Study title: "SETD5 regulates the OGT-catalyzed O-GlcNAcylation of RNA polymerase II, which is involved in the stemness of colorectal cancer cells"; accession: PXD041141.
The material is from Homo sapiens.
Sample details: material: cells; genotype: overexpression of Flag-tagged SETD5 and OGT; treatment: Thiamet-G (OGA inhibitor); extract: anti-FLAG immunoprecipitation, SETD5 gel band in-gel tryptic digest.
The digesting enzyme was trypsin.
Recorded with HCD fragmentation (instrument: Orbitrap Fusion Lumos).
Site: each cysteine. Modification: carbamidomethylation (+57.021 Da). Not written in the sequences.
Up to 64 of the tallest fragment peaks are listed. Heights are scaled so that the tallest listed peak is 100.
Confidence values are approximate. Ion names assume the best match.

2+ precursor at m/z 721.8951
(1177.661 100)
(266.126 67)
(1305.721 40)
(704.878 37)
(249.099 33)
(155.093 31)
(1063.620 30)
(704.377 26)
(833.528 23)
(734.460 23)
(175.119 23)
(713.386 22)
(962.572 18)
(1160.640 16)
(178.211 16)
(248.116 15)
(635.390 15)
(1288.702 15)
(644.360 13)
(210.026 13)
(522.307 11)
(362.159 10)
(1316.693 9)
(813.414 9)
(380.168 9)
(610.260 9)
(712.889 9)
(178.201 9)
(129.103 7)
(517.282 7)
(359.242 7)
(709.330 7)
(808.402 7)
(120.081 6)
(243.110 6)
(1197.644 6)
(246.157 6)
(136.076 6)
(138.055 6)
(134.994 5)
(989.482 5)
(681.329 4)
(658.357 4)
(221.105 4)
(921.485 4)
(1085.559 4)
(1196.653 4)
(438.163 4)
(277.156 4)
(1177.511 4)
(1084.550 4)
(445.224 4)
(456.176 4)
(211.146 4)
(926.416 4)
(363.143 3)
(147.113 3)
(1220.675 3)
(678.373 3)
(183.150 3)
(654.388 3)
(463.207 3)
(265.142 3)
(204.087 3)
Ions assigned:
136.076 imm(Y)
175.119 y1
243.110 QN internal
246.157 y2
248.116 b2-H2O
249.099 b2-NH3
266.126 b2
277.156 LY internal
359.242 y3
362.159 b3-H2O
363.143 b3-NH3
380.168 b3
463.207 b4-H2O
522.307 y4
610.260 b5
635.390 y5
644.360 y11-H2O²⁺
709.330 b6
712.889 prec-H2O²⁺
713.386 prec-NH3²⁺
734.460 y6
808.402 b7
833.528 y7
921.485 b8
962.572 y8
1063.620 y9
1084.550 b9
1085.559 b9 M+1
1160.640 y10-NH3
1177.661 y10
1288.702 y11-NH3
1305.721 y11
Putative peptide: HQNTEVVLYLAR
Conf.: 99%
Chemical formula: C64H103N19O19 | Intensity explained: 69% | Bond coverage: 11 of 11 | From protein: RNA polymerase-associated protein CTR9 homolog (CTR9, Q6PD62) | Species: Homo sapiens | Order not fixed by the main ion series: none